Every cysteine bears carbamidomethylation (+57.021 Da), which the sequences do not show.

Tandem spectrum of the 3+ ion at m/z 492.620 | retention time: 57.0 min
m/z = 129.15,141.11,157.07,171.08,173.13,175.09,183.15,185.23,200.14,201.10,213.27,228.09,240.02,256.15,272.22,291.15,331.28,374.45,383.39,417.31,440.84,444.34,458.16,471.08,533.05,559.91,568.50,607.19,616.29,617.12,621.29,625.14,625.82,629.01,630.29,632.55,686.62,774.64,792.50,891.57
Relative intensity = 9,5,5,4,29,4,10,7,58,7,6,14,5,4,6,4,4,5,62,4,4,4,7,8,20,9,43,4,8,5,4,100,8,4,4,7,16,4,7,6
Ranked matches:
* NILAALDHSLRPR (very high, 99%)
Monoisotopic mass: 1474.8368 Da
Explained intensity: 61%
Neutral mass: 1474.838 Da
Ion assignments: {"175.09": "y1", "272.22": "y2", "383.39": "y6++", "440.84": "y7++", "533.05": "y9++", "568.50": "y10++", "625.14": "y11++", "228.09": "b2", "157.07": "y1-H2O", "200.14": "a2", "616.29": "y11-H2O++ or y11-NH3++"}

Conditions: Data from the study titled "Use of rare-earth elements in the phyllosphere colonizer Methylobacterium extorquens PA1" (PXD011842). Sample: Methylorubrum extorquens PA1. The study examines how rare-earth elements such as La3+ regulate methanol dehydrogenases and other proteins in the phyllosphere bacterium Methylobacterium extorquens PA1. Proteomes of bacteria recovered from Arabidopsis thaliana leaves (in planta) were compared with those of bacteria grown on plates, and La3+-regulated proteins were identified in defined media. Recorded for this sample: strain: PA1; material: bacterial cells. The sample was digested using trypsin. MS/MS on Orbitrap Fusion, fragmentation by HCD. Fragments were measured at unit resolution, so match them within 0.5 m/z.